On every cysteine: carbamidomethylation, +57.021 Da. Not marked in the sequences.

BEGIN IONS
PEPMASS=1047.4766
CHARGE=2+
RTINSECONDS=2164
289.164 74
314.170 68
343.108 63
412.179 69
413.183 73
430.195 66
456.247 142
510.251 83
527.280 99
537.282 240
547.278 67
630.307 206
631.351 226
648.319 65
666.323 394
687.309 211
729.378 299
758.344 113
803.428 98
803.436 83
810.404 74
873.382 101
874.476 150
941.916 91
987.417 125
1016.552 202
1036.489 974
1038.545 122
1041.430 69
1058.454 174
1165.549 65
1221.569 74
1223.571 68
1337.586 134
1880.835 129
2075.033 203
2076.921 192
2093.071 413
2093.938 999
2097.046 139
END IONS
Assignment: NVIQ[+0.9840]ACADGGAPCIEFTNR (55%); else N[+0.9840]VIQACADGGAPCIEFTNR (40%)
The site of the modification is ambiguous.
Protein match: 4-hydroxy-2-oxoglutarate aldolase/2-dehydro-3-deoxyphosphogluconate aldolase (CCNA_01562, A0A0H3C6Y5)
Location: 31-49
Protein's organism: Caulobacter vibrioides
Neutral mass: 2092.939 Da
Peak annotations under the best match: 289.164: y2+, 314.170: internal-IQ[+0.9840]A, 456.247: b4+, 510.251: b5-NH3+, 527.280: b5+, 537.282: y4+, 648.319: y5-H2O+, 666.323: y5+, 687.309: b6+, 758.344: b7+, 873.382: b8+, 987.417: b10+, 1036.489: y8+, 1041.430: b11-NH3+, 1058.454: b11+, 1221.569: y11+, 1880.835: y17+, 2093.938: prec+

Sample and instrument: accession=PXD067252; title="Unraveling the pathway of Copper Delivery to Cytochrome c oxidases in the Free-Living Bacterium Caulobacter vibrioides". Taxon: Caulobacter vibrioides NA1000. Sample conditions: strain: NA1000; material: whole cells. Digestion enzyme: trypsin. The mass spectrometer was timsTOF Pro.